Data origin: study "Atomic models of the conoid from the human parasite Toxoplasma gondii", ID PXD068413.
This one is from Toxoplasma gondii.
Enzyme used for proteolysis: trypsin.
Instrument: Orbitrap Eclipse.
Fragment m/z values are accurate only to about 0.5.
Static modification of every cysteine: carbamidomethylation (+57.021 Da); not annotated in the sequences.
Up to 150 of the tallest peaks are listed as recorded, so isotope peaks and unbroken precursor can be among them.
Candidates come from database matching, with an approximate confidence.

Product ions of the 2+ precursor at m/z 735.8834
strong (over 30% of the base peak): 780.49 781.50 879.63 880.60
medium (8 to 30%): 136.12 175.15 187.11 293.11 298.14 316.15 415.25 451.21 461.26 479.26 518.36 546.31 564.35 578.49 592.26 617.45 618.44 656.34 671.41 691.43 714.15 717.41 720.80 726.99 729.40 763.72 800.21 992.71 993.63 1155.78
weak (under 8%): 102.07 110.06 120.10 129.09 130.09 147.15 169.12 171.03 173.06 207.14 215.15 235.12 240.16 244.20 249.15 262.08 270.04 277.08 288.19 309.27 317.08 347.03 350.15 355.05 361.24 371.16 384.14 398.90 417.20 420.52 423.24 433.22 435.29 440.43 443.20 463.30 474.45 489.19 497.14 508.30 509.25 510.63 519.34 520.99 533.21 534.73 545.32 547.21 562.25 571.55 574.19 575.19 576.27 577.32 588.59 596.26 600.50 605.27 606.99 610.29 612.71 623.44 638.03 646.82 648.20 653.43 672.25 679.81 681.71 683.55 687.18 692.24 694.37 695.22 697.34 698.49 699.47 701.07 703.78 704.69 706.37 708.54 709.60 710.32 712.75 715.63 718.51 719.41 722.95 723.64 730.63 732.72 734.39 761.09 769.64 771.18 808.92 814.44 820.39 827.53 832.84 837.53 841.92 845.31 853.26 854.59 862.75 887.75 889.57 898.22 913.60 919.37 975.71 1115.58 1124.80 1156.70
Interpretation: EGEYIVYVTNKR
Confidence: almost certain
Modifications: none
Calculated monoisotopic mass: 1469.7514 Da
Matched intensity: 47%
Bond coverage: 9 of 11
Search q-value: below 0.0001
From protein: Uncharacterized protein (TGME49_200330, A0A125YJ55)
Taxon: Toxoplasma gondii
Fragment matches: 879.63 is y7, 780.49 is y6, 781.50 is y6 iso1, 880.60 is y7 iso1, 316.15 is b3, 992.71 is y8, 726.99 is parent-H2O 2+, 136.12 is imm. Y, 592.26 is b5, 518.36 is y4, 617.45 is y5, 461.26 is b4-H2O, 564.35 is a5, 479.26 is b4, 993.63 is y8 iso1, 578.49 is y9 2+, 175.15 is y1, 671.41 is y11 2+, 691.43 is b6, 451.21 is a4, 298.14 is b3-H2O, 1155.78 is y9, 187.11 is b2, 102.07 is a1, 1156.70 is y9 iso1, 519.34 is y4 iso1, 169.12 is b2-H2O, 288.19 is a3